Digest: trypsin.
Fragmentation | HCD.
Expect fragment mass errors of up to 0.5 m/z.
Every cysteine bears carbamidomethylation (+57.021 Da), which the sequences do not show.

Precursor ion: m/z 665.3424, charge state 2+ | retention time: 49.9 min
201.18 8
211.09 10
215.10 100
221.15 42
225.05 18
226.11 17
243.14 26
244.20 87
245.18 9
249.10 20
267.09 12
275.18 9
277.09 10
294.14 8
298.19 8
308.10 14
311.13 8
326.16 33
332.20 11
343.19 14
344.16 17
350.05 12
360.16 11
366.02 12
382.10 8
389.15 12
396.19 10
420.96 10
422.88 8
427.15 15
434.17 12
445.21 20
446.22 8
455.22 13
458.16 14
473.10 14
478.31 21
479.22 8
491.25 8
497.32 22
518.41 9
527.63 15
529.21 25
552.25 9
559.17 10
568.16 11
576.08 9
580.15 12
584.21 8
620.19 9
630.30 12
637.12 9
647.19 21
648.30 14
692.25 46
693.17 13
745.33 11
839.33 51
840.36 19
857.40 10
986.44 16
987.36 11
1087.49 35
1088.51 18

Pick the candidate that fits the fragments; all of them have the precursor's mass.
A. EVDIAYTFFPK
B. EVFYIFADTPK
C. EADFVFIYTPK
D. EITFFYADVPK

D; EITFFYADVPK.

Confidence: almost certain, 99%
Annotation: a2 (215.10) | y2 (244.20) | y7 (839.33) | y6 (692.25) | y9 (1087.49) | b3-H2O (326.16) | b2 (243.14) | y5 (529.21) | y7 isotope (840.36) | y9 isotope (1088.51) | b2-H2O (225.05) | b3 (344.16) | y8 (986.44) | y3 (343.19) | y4 (458.16) | b4-H2O (473.10) | y6 isotope (693.17) | b5-H2O (620.19) | b4 (491.25)